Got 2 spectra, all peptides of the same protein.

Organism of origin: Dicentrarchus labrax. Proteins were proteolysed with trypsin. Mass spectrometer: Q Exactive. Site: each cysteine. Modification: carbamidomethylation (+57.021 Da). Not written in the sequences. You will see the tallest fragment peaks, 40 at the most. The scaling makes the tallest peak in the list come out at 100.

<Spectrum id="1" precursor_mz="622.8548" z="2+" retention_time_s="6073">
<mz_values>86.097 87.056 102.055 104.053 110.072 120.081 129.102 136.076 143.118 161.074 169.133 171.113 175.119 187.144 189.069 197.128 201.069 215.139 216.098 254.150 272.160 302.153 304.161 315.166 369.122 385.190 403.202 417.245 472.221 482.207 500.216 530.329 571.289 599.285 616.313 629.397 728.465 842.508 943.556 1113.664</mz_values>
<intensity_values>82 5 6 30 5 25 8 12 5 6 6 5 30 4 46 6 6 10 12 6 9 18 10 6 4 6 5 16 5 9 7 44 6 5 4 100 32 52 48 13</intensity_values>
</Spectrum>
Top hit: MGLTNVVLLER (almost certain)
Assigned peaks: 86.097 (immonium L/I); 87.056 (immonium N); 102.055 (immonium E); 104.053 (immonium M); 143.118 (GL-CO internal); 161.074 (a2); 171.113 (GL internal); 175.119 (y1); 187.144 (LT-CO internal); 189.069 (b2); 197.128 (LT-H2O internal); 215.139 (LT internal); 216.098 (TN internal); 254.150 (GLT-H2O internal); 272.160 (GLT internal); 302.153 (b3); 304.161 (y2); 315.166 (TNV internal); 385.190 (b4-H2O); 403.202 (b4); 417.245 (y3); 500.216 (b5-NH3); 530.329 (y4); 599.285 (b6-NH3); 616.313 (b6); 629.397 (y5); 728.465 (y6); 842.508 (y7); 943.556 (y8); 1113.664 (y10)

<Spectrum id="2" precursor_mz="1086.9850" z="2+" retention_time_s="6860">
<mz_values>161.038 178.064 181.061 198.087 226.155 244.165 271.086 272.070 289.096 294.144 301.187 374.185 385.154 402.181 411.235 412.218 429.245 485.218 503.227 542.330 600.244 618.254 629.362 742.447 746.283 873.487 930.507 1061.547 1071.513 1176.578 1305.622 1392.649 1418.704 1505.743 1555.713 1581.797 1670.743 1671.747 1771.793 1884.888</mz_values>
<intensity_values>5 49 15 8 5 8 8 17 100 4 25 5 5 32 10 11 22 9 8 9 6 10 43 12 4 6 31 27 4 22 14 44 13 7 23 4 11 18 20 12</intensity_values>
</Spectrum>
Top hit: CQLTDYSEDMGMISIQGPK (almost certain)
Assigned peaks: 226.155 (y2-H2O); 244.165 (y2); 271.086 (b2-H2O); 272.070 (b2-NH3); 289.096 (b2); 301.187 (y3); 374.185 (a3); 385.154 (b3-NH3); 402.181 (b3); 411.235 (y4-H2O); 412.218 (y4-NH3); 429.245 (y4); 485.218 (b4-H2O); 503.227 (b4); 542.330 (y5); 600.244 (b5-H2O); 618.254 (b5); 629.362 (y6); 742.447 (y7); 873.487 (y8); 930.507 (y9); 1061.547 (y10); 1176.578 (y11); 1305.622 (y12); 1392.649 (y13); 1555.713 (y14); 1670.743 (y15); 1671.747 (y15+i); 1771.793 (y16); 1884.888 (y17)

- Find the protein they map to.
  Sarcosine dehydrogenase, mitochondrial (sardh, A0A8C4NZ72).

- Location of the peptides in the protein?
  MGLTNVVLLER (85-95), CQLTDYSEDMGMISIQGPK (668-686).

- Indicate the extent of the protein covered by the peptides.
  The covered part amounts to 30 of 916 residues (3%).